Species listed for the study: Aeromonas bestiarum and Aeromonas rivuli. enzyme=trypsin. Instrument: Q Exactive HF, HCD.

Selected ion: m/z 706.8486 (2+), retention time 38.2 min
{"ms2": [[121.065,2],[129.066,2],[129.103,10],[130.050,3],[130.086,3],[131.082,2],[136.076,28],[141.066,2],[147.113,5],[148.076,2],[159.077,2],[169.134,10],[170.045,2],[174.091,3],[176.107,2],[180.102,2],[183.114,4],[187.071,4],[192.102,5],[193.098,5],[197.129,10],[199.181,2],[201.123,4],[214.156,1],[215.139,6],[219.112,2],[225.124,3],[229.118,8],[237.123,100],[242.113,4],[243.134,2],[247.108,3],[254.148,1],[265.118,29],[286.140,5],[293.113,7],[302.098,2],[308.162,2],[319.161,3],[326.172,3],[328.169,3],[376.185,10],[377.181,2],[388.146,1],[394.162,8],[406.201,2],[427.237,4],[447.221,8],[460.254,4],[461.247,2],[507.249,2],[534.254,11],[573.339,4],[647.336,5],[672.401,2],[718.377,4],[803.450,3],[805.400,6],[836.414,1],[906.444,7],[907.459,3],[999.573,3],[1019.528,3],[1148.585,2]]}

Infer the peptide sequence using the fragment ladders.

Precursor: m/z 706.8486; charge: 2+; neutral mass: 1411.683 Da.

In the y series, reading runs from the C-terminus and begins at water plus a proton (19.018):
y1 147.113: +128.095 = K
y3 319.161: +172.048 = maybe D + G; order not shown
y4 376.185: +57.024 = G
y5 447.221: +71.036 = A
y6 534.254: +87.033 = S
y7 647.336: +113.082 = L/I
y8 718.377: +71.041 = A
y9 805.400: +87.023 = S
y10 906.444: +101.044 = T
y11 1019.528: +113.084 = L/I
y12 1148.585: +129.057 = E
What is left from the last y ion to MH+: 264.10 = maybe T + Y; order not shown

b series from the N-terminal end, starting value H+ (1.007):
b2 265.118: +264.111 = maybe T + Y; order not shown
b3 394.162: +129.044 = E
b4 507.249: +113.087 = L/I

The steps fix <gap 264.111>ELTSALSAG<gap 172.048>K, where a mass stands for residues that they leave open. L stands for leucine or isoleucine, which have the same mass.

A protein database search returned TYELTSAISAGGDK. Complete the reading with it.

- TY: calculated 264.111, observed 264.111
- GD: calculated 172.048, observed 172.048
The whole peptide comes to 1411.683 Da, against 1411.683 measured.

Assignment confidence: very high, 99%
Identified fragments: 129.066 AG internal, 129.103 y1-H2O, 130.086 y1-NH3, 131.082 SA-CO internal, 136.076 imm Y, 141.066 SA-H2O internal, 147.113 y1, 159.077 SA internal, 183.114 IS-H2O internal, 197.129 LT-H2O internal, 201.123 IS internal, 215.139 LT internal, 225.124 EL-H2O internal, 237.123 a2, 243.134 EL internal, 247.108 b2-H2O, 265.118 b2, 293.113 YE internal, 319.161 y3, 376.185 y4, 394.162 b3, 406.201 YEL internal, 447.221 y5, 507.249 b4, 534.254 y6, 647.336 y7, 718.377 y8, 805.400 y9, 906.444 y10, 1019.528 y11, 1148.585 y12